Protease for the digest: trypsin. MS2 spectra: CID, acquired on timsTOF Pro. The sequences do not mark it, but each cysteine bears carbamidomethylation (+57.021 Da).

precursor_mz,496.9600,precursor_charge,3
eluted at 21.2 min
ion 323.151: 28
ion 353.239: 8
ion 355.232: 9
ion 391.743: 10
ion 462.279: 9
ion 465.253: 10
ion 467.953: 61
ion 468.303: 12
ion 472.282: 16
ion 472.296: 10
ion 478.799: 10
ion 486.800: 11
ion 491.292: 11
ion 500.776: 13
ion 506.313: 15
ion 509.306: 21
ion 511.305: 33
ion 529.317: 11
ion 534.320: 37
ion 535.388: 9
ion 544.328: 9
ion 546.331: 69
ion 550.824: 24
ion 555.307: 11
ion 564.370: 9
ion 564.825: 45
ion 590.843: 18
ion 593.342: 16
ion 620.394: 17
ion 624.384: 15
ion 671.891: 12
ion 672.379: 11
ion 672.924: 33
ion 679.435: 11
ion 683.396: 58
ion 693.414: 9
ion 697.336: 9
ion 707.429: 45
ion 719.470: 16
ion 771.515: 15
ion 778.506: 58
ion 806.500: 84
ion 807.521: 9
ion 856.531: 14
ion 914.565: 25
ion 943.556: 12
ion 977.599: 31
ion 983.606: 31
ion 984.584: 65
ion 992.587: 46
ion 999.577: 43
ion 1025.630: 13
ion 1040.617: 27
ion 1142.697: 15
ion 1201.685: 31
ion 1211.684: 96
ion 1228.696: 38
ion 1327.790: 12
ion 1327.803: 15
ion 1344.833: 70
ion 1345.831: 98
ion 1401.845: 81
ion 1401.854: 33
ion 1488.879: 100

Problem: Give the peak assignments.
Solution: y5 = 546.331; y6 +H = 683.396; y11++ = 624.384; y12 +P = 1344.833; y12++ = 672.924; y13 +G = 1401.845; y13+++ = 467.953; b5 = 511.305; b7 +PV = 707.429; b8 +V = 806.500; b9 +H = 943.556; b9++ = 472.282; b11++ +GQ = 564.825; b13++ +TL = 671.891; y12-NH3 = 1327.790; b12-H2O = 1211.684; a7 = 679.435; a8 = 778.506; prec-NH3+++ = 491.292; prec = 1488.879; int HGQ = 323.151; y12 13C = 1345.831

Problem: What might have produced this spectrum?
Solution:
1. SGPLRPVVHGQTLK - 99%